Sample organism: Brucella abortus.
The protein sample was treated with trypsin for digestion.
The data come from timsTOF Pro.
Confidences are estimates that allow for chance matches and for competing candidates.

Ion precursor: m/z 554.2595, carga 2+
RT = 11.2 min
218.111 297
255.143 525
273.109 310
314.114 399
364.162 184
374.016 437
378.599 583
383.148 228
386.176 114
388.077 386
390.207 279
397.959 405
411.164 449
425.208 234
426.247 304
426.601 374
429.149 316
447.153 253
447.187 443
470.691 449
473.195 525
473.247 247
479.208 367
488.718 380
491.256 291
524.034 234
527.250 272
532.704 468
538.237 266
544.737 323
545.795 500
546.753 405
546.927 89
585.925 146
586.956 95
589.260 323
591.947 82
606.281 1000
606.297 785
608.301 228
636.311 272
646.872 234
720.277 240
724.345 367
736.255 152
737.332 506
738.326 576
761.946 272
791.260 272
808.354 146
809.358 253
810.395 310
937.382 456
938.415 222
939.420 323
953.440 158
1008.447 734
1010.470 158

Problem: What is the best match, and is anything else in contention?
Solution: VAEAMDTSQR
Reliability: secure

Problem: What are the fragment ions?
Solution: y3 at 390.207; y4-H2O at 473.247; y4 at 491.256; y5-NH3 at 589.260; y5 at 606.281; y6 at 737.332; y7 at 808.354; y9 at 1008.447

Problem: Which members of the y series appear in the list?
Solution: y3, y4, y5, y6, y7 and y9.